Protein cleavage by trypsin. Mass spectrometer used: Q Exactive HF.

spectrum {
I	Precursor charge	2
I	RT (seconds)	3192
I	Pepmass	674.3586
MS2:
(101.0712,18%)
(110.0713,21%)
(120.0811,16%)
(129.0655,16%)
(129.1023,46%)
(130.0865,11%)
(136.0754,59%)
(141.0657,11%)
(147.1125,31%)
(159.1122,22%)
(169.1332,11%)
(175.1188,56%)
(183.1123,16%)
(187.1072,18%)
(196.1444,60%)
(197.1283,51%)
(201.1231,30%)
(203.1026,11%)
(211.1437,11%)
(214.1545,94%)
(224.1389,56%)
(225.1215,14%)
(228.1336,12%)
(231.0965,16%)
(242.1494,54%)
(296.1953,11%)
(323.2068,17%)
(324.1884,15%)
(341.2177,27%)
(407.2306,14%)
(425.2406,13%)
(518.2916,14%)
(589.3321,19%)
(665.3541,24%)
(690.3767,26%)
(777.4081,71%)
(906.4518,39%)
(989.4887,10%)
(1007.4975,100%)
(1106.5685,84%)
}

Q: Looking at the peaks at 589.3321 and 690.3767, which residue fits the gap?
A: Spacing 101.0446 -> threonine (T), residue mass 101.0477.

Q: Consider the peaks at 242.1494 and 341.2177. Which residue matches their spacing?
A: Difference 99.0683, in line with valine (V) (residue mass 99.0684).

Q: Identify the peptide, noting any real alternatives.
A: QLVTESTATLER [near certain, 99%]

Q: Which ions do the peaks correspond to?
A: a_1 (101.0712); y_1 (175.1188); int. VT-H2O (183.1123); int. VT (201.1231); int. TE-CO (203.1026); a_2 (214.1545); b_2-H2O (224.1389); b_2-NH3 (225.1215); int. TE (231.0965); b_2 (242.1494); b_3-H2O (323.2068); b_3-NH3 (324.1884); b_3 (341.2177); b_4-NH3 (425.2406); y_4 (518.2916); y_5 (589.3321); p-H2O^2 (665.3541); y_6 (690.3767); y_7 (777.4081); y_8 (906.4518); y_9-H2O (989.4887); y_9 (1007.4975); y_10 (1106.5685)

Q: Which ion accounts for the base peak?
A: The identity of the m/z 1007.4975 peak is y_9: the last 9 residues (TESTATLER), charge 1+.

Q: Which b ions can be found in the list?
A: b2 and b3.

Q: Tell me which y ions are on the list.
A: y1, y4, y5, y6, y7, y8, y9 and y10.

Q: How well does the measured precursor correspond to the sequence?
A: Theoretical m/z 674.3594; mass error -1.1 ppm.